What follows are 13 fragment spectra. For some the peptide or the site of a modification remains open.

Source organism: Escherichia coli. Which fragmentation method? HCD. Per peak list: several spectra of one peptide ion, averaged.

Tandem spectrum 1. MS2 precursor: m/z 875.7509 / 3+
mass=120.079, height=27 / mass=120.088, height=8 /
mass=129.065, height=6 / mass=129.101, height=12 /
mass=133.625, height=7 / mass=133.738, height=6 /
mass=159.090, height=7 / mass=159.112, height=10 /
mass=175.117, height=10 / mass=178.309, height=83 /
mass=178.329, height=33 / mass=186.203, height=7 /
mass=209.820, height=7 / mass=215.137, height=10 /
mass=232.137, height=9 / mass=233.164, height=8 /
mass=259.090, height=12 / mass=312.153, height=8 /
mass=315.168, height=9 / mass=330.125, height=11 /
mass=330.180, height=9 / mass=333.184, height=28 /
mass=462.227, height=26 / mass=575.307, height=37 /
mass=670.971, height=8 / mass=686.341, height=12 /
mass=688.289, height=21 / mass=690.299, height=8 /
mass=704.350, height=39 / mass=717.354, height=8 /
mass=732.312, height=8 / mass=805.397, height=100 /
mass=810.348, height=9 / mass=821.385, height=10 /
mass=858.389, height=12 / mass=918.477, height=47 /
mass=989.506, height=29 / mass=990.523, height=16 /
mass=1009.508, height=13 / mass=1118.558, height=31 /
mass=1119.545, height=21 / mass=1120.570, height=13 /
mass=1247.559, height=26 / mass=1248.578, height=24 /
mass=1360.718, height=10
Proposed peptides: {"SVN(+0.98)SM(+15.99)GLGIMGGGSLEEALTELETGR": 0.75, "SVN(+0.98)SMGLGIM(+15.99)GGGSLEEALTELETGR": 0.15}
Too few site-determining ions to place the modification firmly.
Protein match: NADH-quinone oxidoreductase subunit G (nuoG, P33602); Residues: 535-560
Assigned peaks (first sequence):
159.112 → a2
175.117 → y1
215.137 → int LT
232.137 → y2
259.090 → int EE
315.168 → int GGSL
330.125 → int EEA
333.184 → y3
462.227 → y4
575.307 → y5
686.341 → y6-18
688.289 → b7-18
704.350 → y6
805.397 → y7
858.389 → b9-18
918.477 → y8
989.506 → y9
990.523 → y9 M+1
1118.558 → y10
1119.545 → y10 M+1

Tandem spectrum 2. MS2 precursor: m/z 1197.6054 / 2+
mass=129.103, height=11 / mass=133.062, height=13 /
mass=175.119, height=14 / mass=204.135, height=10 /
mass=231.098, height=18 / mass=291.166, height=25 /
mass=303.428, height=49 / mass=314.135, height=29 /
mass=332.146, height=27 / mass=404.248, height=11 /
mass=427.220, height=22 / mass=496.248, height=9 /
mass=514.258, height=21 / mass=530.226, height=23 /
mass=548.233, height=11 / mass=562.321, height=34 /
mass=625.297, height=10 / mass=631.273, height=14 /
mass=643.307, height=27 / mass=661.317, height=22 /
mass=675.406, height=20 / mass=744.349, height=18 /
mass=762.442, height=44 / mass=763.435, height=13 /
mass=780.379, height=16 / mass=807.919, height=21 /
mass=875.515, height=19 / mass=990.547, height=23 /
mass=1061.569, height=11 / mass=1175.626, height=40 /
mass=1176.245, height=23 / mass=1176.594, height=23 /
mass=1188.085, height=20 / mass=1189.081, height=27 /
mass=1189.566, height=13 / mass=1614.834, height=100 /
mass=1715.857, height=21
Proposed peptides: {"TETLSFTPDNINADISLGTLSGK": 0.99}
Intensity explained: 72%; Cleavages seen: 14 of 22; Protein match: Protease 7 (ompT, P09169); Residues: 22-44
Assigned peaks:
129.103 → y1-18
204.135 → y2
231.098 → b2
291.166 → y3
314.135 → b3-18
332.146 → b3
404.248 → y4
427.220 → b4-18
514.258 → b5-18
562.321 → y6
625.297 → int PDNINA
661.317 → b6-18
675.406 → y7
762.442 → y8
763.435 → y8 M+1
780.379 → b7
807.919 → y16^2+
875.515 → y9
990.547 → y10
1061.569 → y11
1175.626 → y12
1189.081 → prec-17^2+
1189.566 → prec-17^2+ M+1
1614.834 → y16
1715.857 → y17

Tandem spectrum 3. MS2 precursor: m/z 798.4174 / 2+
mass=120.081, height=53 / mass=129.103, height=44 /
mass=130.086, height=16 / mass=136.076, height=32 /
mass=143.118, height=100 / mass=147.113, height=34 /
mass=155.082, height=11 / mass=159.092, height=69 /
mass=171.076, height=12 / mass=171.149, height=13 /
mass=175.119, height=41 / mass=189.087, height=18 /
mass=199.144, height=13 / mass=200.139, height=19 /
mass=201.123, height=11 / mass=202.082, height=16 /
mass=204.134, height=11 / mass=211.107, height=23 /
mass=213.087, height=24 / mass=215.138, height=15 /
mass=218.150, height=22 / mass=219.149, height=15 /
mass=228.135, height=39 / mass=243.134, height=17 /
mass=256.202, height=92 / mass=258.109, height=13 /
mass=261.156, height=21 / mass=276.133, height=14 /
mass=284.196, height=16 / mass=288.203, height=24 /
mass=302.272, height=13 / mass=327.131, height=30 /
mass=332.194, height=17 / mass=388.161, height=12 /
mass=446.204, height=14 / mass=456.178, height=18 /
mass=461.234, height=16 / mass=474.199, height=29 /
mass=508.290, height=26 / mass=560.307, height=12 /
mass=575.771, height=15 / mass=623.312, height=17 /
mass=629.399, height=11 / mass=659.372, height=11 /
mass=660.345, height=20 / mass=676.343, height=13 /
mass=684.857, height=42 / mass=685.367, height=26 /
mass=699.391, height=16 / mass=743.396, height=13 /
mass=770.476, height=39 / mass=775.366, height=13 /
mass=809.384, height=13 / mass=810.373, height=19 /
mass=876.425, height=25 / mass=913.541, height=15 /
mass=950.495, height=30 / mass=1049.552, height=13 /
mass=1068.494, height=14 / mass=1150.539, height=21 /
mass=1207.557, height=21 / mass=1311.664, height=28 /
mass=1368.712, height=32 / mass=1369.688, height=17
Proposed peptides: {"TSSTGLVYQVVEAGKG": 0.90}
Intensity explained: 14%; Cleavages seen: 9 of 15; Protein match: FKBP-type peptidyl-prolyl cis-trans isomerase FkpA (fkpA, P45523); Residues: 143-158
Assigned peaks:
136.076 → immonium Y
171.076 → b2-18
189.087 → b2
204.134 → y2
258.109 → b3-18
261.156 → y3
332.194 → y4
461.234 → y5
560.307 → y6
659.372 → y7
950.495 → y9
1049.552 → y10

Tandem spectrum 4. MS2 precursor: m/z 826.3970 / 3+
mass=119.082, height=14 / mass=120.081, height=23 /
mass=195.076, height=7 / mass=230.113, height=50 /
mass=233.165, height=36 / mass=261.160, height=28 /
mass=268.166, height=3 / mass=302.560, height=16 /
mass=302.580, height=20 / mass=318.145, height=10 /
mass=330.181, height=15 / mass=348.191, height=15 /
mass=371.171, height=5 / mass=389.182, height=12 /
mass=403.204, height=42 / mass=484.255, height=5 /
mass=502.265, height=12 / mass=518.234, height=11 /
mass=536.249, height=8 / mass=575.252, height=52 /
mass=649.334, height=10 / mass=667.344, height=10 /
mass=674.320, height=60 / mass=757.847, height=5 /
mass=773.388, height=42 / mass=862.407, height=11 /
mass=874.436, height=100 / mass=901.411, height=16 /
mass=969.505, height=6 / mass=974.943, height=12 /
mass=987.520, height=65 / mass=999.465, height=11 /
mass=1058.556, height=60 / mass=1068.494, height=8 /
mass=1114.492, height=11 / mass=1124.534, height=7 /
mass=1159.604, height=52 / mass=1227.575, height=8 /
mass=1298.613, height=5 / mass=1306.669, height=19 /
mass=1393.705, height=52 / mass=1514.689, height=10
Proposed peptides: {"TQISVFTWTDAIDHGTEMTAPR": 0.90}
Intensity explained: 23%; Cleavages seen: 9 of 21
Assigned peaks:
120.081 → immonium F
230.113 → b2
330.181 → int VFT-18
348.191 → int VFT
371.171 → int TWT-18
389.182 → int TWT
536.249 → int FTWT
757.847 → y14^2+
862.407 → y8
901.411 → y16^2+
974.943 → y17^2+
999.465 → y9
1114.492 → y10
1124.534 → y20^2+
1227.575 → y11
1298.613 → y12
1514.689 → y14

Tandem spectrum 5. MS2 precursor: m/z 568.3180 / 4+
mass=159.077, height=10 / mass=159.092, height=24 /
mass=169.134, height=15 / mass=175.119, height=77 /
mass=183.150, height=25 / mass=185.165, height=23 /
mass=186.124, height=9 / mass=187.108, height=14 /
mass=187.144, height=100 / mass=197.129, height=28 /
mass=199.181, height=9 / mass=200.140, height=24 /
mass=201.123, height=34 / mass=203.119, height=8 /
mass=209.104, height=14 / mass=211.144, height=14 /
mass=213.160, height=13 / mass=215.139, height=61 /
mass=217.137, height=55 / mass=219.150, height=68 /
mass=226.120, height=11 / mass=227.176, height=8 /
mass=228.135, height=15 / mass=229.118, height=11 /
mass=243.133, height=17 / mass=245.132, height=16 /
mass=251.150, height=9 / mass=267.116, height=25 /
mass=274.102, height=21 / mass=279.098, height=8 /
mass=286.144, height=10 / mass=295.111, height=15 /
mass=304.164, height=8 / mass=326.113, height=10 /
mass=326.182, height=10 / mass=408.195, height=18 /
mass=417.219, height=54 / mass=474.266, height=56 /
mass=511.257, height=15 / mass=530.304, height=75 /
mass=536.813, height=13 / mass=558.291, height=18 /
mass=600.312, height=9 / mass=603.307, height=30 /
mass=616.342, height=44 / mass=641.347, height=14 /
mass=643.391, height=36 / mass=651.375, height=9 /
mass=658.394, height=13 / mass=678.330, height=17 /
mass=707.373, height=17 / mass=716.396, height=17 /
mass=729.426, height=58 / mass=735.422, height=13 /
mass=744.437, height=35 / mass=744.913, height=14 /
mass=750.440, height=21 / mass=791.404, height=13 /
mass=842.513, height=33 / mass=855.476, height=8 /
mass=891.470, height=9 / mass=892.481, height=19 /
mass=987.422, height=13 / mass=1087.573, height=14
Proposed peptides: {"TLVAHGLYLSKDDITLLNQR": 0.90}
Intensity explained: 34%; Cleavages seen: 9 of 19; Protein match: Putative aminohydrolase SsnA (ssnA, Q46812); Residues: 260-279
Assigned peaks:
175.119 → y1
187.144 → a2
197.129 → b2-18
215.139 → b2
417.219 → y3
530.304 → y4
641.347 → b12-17^2+
643.391 → y5
707.373 → b13^2+
744.437 → y6
855.476 → b8
1087.573 → y9

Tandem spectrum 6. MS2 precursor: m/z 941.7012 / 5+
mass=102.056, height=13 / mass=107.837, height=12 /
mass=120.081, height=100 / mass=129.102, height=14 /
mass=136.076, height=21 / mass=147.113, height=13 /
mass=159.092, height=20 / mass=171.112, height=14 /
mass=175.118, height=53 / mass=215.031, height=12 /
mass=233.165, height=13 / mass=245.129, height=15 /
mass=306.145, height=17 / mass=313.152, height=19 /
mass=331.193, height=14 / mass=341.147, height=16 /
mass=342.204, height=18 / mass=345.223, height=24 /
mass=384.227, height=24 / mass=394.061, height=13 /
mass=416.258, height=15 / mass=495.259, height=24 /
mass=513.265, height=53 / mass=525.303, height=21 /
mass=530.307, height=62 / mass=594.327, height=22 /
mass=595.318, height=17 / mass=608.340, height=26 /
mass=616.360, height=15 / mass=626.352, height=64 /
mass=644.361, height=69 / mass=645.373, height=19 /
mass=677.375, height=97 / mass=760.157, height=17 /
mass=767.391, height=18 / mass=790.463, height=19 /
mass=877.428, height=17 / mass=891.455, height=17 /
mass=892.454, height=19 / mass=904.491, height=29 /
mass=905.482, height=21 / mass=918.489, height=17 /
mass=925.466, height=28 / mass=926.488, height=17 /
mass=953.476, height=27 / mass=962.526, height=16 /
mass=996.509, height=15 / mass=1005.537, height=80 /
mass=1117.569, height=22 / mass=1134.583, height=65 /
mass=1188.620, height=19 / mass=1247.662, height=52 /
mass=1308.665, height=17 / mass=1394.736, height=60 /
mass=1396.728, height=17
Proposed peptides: {"TGSLTALPIIETQAGDVSAFVPTNVISITDGQIFLETNLFNAGIR": 0.90}
Intensity explained: 67%; Cleavages seen: 13 of 44; Protein match: ATP synthase subunit alpha (atpA, P0ABB0); Residues: 321-365
Assigned peaks:
102.056 → immonium E
120.081 → immonium F
171.112 → int GI
175.118 → y1
306.145 → int SAF
313.152 → int PTN
345.223 → y3
416.258 → y4
513.265 → b6-18
525.303 → int PTNVI
530.307 → y5
616.360 → a7
626.352 → b7-18
644.361 → b7
645.373 → b7 M+1
677.375 → y6
790.463 → y7
904.491 → y8
905.482 → y8 M+1
1005.537 → y9
1117.569 → y10-17
1134.583 → y10
1247.662 → y11
1308.665 → b13-17
1394.736 → y12
1396.728 → b14

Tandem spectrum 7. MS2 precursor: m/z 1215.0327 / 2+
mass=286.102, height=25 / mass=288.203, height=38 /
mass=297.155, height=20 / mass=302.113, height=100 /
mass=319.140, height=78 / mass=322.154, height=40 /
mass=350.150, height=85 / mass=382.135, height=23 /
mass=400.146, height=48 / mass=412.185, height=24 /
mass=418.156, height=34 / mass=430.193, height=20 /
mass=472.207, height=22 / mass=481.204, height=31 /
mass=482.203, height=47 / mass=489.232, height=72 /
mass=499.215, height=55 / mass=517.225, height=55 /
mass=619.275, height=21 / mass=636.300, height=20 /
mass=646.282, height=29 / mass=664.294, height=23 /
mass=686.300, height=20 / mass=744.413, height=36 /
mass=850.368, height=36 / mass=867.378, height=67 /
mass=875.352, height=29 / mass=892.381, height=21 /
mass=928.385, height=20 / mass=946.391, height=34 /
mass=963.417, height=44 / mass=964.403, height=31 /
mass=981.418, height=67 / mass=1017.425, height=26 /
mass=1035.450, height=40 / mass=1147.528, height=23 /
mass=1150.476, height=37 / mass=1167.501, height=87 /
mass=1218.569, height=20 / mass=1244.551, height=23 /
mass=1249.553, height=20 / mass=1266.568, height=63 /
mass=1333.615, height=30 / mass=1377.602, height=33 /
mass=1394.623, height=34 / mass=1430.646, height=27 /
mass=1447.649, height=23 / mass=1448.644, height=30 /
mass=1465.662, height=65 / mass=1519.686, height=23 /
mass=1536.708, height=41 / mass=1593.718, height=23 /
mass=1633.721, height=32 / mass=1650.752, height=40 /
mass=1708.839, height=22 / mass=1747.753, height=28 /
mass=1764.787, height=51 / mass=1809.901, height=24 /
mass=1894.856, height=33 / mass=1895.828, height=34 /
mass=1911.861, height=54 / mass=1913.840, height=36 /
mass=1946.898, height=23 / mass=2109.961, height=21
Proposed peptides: {"SSEGGVFN(+0.98)NAAQVWNHTFYWN": 0.80, "SSEGGVFNN(+0.98)AAQVWNHTFYWN": 0.20}
Too few site-determining ions to place the modification firmly.
Protein match: Superoxide dismutase [Fe] (sodB, P0AGD3); Residues: 59-79
Assigned peaks (first sequence):
286.102 → b3-18
302.113 → y2-17
319.140 → y2
322.154 → int YW-28
350.150 → int YW
400.146 → b5-18
412.185 → int TFY
418.156 → b5
482.203 → y3
489.232 → a6
499.215 → b6-18
517.225 → b6
636.300 → a7
646.282 → b7-18
664.294 → b7
850.368 → b16^2+
867.378 → y6
875.352 → b9-18
892.381 → b17-17^2+
946.391 → b10-18
963.417 → y7-18
964.403 → b10
981.418 → y7
1017.425 → b11-18
1035.450 → b11
1150.476 → y8-17
1167.501 → y8
1244.551 → b13-18
1249.553 → y9-17
1266.568 → y9
1377.602 → y10-17
1394.623 → y10
1430.646 → b14-18
1447.649 → y11-18
1448.644 → b14
1465.662 → y11
1519.686 → y12-17
1536.708 → y12
1633.721 → y13-17
1650.752 → y13
1747.753 → y14-18
1895.828 → y15-17

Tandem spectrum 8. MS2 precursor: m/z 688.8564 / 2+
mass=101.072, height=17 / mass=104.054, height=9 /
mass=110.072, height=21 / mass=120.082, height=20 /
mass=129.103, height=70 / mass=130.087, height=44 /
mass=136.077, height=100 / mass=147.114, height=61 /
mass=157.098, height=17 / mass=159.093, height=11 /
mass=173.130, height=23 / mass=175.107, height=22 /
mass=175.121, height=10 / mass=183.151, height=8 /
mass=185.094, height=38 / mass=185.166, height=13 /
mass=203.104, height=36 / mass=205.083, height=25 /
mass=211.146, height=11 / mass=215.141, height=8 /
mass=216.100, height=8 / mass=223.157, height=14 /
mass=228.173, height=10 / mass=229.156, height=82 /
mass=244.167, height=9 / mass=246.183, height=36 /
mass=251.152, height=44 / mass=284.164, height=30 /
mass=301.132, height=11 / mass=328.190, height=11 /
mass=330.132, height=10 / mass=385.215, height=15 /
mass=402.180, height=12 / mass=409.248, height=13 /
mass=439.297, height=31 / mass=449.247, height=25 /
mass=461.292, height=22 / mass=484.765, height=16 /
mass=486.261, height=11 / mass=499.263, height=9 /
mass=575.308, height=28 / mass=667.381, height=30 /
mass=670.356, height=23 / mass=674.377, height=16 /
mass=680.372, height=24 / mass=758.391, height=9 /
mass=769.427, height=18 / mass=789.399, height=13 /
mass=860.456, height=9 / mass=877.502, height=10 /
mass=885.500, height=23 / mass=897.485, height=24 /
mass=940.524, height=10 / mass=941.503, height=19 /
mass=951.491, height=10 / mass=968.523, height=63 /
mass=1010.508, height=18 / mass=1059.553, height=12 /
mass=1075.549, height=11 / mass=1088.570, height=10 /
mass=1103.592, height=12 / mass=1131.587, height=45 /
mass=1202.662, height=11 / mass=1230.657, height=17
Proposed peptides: {"TTVTNWVKELDA": 0.99}
Intensity explained: 17%; Cleavages seen: 7 of 11
Assigned peaks:
159.093 → immonium W
175.107 → a2
185.094 → b2-18
203.104 → b2
205.083 → y2
284.164 → b3-18
385.215 → b4-18
575.308 → y5
674.377 → y6
860.456 → y7
1059.553 → b9
1075.549 → y9

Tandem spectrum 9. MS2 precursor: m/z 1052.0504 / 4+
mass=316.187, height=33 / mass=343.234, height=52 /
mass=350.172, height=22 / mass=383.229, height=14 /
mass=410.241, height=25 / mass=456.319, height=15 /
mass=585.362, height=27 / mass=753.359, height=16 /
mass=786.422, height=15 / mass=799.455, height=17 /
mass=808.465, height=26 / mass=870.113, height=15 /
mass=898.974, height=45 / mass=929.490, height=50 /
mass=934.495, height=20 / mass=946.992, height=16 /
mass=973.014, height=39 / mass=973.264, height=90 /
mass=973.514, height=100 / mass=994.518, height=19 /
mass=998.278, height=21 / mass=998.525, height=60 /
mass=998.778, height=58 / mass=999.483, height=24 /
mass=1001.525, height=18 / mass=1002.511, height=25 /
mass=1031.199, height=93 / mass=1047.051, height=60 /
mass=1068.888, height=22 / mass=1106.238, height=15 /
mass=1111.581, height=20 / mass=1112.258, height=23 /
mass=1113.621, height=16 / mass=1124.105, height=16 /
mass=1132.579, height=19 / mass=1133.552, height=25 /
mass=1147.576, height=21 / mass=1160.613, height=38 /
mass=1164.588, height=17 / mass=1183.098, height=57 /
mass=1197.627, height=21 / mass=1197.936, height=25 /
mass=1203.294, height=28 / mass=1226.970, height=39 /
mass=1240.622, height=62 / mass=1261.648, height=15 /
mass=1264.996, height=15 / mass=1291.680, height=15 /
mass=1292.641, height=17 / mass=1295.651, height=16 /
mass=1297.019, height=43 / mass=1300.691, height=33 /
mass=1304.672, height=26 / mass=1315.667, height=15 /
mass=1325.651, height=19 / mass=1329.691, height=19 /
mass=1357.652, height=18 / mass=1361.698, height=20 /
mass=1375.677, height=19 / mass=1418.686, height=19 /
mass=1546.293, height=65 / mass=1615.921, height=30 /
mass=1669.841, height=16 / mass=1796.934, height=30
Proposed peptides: {"TITPIAQ(+0.98)FQIPC(+57.02)LIKN(+0.98)TGNPQAPGTLIGASRDEDELPVK": 0.45, "TITPIAQFQ(+0.98)IPC(+57.02)LIKN(+0.98)TGNPQAPGTLIGASRDEDELPVK": 0.40}
Too few site-determining ions to place the modification firmly.
Protein match: Bifunctional aspartokinase/homoserine dehydrogenase 1 (thrA, P00561); Residues: 269-307
Assigned peaks (first sequence):
316.187 → b3
343.234 → y3
383.229 → int TPIA
456.319 → y4
585.362 → y5
870.113 → y25^3+
898.974 → y17^2+
934.495 → y18^2+
973.264 → y36^4+
973.514 → y36^4+ M+1
998.525 → y19^2+
1001.525 → b9
1031.199 → y29^3+
1047.051 → y20^2+
1068.888 → y30^3+
1111.581 → y31^3+
1132.579 → y22^2+
1160.613 → y32^3+
1183.098 → y23^2+
1240.622 → y24^2+
1264.996 → y35^3+
1295.651 → y25-18^2+
1304.672 → y25^2+
1315.667 → y12
1546.293 → y29^2+
1796.934 → y17

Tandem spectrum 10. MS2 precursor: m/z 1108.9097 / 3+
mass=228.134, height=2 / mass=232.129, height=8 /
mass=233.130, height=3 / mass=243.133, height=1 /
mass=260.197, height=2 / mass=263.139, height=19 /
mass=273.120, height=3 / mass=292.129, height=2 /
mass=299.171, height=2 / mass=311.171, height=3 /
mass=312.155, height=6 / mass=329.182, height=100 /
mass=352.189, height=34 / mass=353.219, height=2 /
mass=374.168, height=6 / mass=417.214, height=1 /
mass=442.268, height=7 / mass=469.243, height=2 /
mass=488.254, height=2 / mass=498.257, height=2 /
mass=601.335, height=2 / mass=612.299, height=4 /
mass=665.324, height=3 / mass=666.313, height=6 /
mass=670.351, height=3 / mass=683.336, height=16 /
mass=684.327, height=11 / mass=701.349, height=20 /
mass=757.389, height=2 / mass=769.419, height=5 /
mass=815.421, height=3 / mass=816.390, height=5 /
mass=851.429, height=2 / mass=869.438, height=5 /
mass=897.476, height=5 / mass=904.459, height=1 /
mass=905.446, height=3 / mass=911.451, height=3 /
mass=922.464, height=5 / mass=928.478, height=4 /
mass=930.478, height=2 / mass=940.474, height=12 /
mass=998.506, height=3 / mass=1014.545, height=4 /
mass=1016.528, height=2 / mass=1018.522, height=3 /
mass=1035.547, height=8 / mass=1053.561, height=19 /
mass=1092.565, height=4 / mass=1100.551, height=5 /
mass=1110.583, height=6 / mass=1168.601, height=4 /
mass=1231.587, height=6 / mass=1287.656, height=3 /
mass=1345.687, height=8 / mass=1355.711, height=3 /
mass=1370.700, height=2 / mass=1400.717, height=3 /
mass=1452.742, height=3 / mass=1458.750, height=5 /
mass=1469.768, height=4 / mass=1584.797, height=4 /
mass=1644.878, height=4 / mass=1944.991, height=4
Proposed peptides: {"TIATENAPAAIGPYVQGVDLGNMIITSGQIPVN": 0.90}
Intensity explained: 66%; Cleavages seen: 11 of 32; Protein match: 2-iminobutanoate/2-iminopropanoate deaminase (ridA, P0AF93); Residues: 4-36
Assigned peaks:
228.134 → int VQ
232.129 → y2
263.139 → int YV
273.120 → int SGQ
299.171 → int GQI
311.171 → y3-18
312.155 → y3-17
329.182 → y3
353.219 → int PAAI
374.168 → int TSGQ
417.214 → int GPYV
442.268 → y4
488.254 → int PYVQ
498.257 → b5-18
612.299 → b6-18
683.336 → b7-18
684.327 → b7-17
701.349 → b7
815.421 → y8
851.429 → b9-18
869.438 → b9
922.464 → b10-18
940.474 → b10
1035.547 → b11-18
1053.561 → b11
1092.565 → b12-18
1110.583 → b12
1370.700 → b14
1452.742 → b15-17
1469.768 → b15

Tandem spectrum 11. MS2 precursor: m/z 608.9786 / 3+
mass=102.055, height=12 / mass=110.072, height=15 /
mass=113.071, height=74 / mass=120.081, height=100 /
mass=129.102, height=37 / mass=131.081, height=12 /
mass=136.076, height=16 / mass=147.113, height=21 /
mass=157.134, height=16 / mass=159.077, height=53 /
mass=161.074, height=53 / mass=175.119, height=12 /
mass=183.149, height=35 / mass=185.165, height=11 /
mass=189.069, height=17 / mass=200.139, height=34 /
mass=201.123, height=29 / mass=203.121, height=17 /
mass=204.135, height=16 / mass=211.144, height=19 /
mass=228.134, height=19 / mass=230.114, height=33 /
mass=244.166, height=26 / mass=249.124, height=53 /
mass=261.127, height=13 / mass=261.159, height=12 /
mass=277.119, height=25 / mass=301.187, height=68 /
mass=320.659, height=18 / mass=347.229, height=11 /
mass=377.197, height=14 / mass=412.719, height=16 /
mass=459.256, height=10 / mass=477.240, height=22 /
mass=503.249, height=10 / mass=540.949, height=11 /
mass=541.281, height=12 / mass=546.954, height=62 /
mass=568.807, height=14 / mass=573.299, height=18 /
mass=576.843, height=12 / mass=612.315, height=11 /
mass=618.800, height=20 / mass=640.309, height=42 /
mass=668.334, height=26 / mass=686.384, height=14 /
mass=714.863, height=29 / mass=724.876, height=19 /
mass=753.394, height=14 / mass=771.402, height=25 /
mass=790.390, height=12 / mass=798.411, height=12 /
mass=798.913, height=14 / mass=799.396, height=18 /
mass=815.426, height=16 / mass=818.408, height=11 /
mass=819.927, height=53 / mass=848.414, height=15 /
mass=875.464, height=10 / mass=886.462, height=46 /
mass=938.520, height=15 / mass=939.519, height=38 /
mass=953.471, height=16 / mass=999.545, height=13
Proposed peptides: {"TGAFLVAM(+15.99)SLWHNHPK": 0.99}
Intensity explained: 25%; Cleavages seen: 8 of 15
Assigned peaks:
110.072 → immonium H
120.081 → immonium F
129.102 → y1-18
131.081 → a2
147.113 → y1
159.077 → b2
230.114 → b3
244.166 → y2
618.800 → y10^2+
668.334 → y11^2+
724.876 → y12^2+
798.411 → y13^2+
798.913 → y13^2+ M+1
818.408 → y6

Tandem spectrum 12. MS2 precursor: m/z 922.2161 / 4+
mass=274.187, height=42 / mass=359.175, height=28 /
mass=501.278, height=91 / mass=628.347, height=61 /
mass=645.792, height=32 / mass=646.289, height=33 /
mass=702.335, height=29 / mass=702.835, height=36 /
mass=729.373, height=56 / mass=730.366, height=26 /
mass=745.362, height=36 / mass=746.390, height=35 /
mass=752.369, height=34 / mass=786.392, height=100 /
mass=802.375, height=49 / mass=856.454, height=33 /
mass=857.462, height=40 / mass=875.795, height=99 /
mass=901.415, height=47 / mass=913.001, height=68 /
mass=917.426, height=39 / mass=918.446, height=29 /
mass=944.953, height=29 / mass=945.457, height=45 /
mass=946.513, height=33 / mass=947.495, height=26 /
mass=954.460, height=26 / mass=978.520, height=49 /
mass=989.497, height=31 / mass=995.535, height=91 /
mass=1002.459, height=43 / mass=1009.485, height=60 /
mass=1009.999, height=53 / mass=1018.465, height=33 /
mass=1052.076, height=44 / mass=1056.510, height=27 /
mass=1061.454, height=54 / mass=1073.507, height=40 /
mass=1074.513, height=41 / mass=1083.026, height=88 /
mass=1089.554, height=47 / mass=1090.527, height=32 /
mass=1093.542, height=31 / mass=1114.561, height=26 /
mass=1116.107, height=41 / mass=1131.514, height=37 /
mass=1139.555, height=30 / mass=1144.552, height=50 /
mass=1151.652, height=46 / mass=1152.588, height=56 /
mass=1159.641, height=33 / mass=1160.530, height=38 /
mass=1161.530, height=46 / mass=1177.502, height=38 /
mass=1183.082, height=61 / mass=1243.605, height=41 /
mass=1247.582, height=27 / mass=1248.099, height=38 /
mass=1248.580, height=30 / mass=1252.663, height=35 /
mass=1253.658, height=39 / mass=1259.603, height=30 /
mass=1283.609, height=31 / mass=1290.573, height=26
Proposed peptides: {"TMLFNIHTLDWDDKMLEVLDIPREM(+15.99)LPEVR": 0.60}
Assigned peaks:
274.187 → y2
628.347 → y10^2+
856.454 → y14^2+
913.001 → y15^2+
946.513 → y16-64^2+
978.520 → y16^2+
989.497 → y24^3+

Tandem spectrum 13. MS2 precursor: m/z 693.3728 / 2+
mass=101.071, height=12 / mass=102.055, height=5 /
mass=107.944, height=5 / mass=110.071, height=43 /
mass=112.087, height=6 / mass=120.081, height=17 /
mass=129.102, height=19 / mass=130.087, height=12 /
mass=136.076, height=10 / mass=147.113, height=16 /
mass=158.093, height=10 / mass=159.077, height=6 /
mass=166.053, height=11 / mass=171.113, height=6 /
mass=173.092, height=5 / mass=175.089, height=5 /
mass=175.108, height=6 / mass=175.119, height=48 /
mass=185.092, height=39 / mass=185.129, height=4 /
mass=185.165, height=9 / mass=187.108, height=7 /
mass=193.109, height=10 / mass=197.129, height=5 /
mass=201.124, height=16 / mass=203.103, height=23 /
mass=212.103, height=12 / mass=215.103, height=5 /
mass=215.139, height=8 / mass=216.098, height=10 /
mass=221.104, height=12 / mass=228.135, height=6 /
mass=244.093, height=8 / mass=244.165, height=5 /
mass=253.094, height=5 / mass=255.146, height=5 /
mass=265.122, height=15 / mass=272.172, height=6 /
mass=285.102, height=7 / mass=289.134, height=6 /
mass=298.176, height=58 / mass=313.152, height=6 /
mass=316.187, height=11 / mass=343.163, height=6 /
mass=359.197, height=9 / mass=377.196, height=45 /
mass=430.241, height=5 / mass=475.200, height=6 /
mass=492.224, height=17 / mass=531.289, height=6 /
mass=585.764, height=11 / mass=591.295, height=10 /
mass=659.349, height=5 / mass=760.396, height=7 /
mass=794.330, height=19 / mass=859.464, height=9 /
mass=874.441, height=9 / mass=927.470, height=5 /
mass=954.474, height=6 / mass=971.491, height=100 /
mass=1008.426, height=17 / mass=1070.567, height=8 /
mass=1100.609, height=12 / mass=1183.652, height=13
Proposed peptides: {"TTLVPNTQTASPR": 0.99}
Intensity explained: 50%; Cleavages seen: 10 of 12
Assigned peaks:
101.071 → immonium Q
112.087 → immonium R-17
158.093 → y1-17
159.077 → int AS
173.092 → int TA
175.108 → a2
175.119 → y1
185.092 → b2-18
197.129 → int VP
203.103 → b2
212.103 → int PN
215.139 → int TL
216.098 → int NT
255.146 → y2-17
272.172 → y2
298.176 → b3-18
313.152 → int PNT
316.187 → b3
430.241 → y4
531.289 → y5
659.349 → y6
760.396 → y7
874.441 → y8
954.474 → y9-17
971.491 → y9
1070.567 → y10
1183.652 → y11